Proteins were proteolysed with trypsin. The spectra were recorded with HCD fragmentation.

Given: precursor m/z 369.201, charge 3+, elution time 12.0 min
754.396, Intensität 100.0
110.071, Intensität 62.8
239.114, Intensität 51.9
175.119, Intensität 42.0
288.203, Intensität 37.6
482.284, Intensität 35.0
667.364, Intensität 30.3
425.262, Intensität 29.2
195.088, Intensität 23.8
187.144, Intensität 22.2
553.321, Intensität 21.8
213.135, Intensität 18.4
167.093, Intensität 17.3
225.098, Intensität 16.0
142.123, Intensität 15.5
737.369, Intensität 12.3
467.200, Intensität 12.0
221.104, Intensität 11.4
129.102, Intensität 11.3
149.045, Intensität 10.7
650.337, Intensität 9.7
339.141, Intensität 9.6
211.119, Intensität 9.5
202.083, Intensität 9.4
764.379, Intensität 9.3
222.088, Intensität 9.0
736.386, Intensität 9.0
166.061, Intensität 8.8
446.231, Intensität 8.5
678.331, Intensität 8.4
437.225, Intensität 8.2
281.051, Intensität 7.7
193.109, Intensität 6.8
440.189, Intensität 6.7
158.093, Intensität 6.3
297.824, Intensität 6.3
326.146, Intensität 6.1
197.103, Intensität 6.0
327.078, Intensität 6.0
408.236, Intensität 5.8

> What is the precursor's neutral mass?
Using (m/z − 1.00728) × 3, the mass is 1104.581 Da.

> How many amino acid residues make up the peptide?
Number of residues: 10.

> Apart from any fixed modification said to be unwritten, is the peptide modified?
No.

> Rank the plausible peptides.
ITHSNAGHLR - confident, 99%

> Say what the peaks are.
175.12 y(1)+ | 288.20 y(2)+ | 425.26 y(3)+ | 213.14 y(3)++ | 482.28 y(4)+ | 553.32 y(5)+ | 667.36 y(6)+ | 754.40 y(7)+ | 446.23 y(8)++ | 297.82 y(8)+++ | 158.09 y(1)-NH3+ | 408.24 y(3)-NH3+ | 650.34 y(6)-NH3+ | 736.39 y(7)-H2O+ | 737.37 y(7)-NH3+ | 437.23 y(8)-H2O++ | 187.14 a(2)+ | 167.09 int GH-CO | 195.09 int GH | 197.10 int HS-CO | 202.08 int SN | 211.12 int TH-CO | 221.10 int TH-H2O | 225.10 int HS | 239.11 int TH | 326.15 int THS | 339.14 int HSN | 440.19 int THSN | 110.07 imm H